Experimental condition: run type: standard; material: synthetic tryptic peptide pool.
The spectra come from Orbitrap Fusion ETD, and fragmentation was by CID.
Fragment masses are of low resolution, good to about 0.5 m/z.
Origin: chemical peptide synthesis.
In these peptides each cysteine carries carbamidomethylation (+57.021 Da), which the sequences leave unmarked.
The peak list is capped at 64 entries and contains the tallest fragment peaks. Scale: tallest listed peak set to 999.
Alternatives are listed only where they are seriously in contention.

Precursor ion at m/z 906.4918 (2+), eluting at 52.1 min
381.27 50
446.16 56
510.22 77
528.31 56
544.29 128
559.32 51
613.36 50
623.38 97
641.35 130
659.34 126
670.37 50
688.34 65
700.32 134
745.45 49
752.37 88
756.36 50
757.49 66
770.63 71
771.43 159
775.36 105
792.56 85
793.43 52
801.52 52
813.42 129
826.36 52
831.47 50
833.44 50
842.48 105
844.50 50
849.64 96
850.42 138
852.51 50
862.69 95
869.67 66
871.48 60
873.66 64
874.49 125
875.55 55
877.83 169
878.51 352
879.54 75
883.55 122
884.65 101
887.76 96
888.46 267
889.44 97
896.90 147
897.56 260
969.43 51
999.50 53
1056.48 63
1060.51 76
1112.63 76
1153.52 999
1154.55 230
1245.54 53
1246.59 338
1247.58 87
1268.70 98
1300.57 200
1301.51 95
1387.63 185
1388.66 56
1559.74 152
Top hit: LPTLSFPSGVIGVYGAPH
Reliability: 99%
PTMs: none | Precursor error: +4.0 ppm | Share of listed intensity explained: 48% | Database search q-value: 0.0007 | Observed mass: 1810.969 Da | Termini: one end was not made by the enzyme | Order not fixed by the main ion series: T3-L4, G9-V10, G12-V13, G15-A16, P17-H18
Fragment annotation: 381.27 -> y4 | 544.29 -> y5 | 641.35 -> b6-H2O | 659.34 -> b6 | 700.32 -> y7 | 756.36 -> b7 | 792.56 -> y16-H2O²⁺ | 801.52 -> y16²⁺ | 813.42 -> y8 | 826.36 -> b8-NH3 | 850.42 -> y17²⁺ | 897.56 -> p-H2O²⁺ | 969.43 -> y10 | 999.50 -> b10 | 1056.48 -> y11 | 1112.63 -> b11 | 1153.52 -> y12 | 1154.55 -> y12+i | 1268.70 -> b13 | 1300.57 -> y13 | 1301.51 -> y13+i | 1387.63 -> y14 | 1388.66 -> y14+i | 1559.74 -> b16